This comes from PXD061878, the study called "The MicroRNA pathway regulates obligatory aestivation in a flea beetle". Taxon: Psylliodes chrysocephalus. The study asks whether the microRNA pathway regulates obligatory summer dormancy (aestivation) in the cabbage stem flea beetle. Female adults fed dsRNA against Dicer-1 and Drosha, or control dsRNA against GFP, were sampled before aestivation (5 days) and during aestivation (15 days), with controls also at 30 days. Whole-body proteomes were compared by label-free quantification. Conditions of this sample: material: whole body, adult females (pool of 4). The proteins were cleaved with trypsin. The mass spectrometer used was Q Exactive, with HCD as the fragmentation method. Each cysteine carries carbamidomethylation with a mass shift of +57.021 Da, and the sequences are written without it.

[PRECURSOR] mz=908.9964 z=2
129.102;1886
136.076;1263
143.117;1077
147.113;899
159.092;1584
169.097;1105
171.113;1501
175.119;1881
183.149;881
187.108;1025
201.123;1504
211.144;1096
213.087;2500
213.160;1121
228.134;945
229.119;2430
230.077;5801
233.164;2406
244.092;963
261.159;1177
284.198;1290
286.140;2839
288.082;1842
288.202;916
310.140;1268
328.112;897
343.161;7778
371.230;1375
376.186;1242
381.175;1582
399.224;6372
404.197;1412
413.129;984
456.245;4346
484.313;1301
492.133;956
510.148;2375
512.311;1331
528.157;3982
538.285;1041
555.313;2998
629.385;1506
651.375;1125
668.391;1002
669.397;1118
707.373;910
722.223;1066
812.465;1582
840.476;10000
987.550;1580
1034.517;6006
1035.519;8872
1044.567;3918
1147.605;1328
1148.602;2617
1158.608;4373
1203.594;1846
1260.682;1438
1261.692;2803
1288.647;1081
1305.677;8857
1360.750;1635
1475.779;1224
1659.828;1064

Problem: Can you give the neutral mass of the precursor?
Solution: 1815.978 Da, the result of (m/z minus 1.00728) times 2.

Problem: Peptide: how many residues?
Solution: 16 residues in total.

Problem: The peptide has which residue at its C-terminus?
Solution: Arginine (R).

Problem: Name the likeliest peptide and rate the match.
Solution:
* IDIGIFNGFPNPMLLR [99%]

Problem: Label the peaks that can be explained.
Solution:
  175.12 y1
  201.12 a2
  229.12 b2
  284.20 int(IGI)
  286.14 int(DIG)
  288.20 y2
  371.23 a4
  399.22 b4
  484.31 a5
  512.31 b5
  629.39 y5
  840.48 y7
  987.55 y8
  1044.57 y9
  1158.61 y10
  1288.65 y11-NH3
  1305.68 y11
  1475.78 y13

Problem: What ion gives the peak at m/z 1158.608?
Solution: m/z 1158.608 is y10: the last 10 residues (NGFPNPMLLR), charge 1+.

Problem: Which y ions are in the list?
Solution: y1, y2, y5, y7, y8, y9, y10, y11 and y13.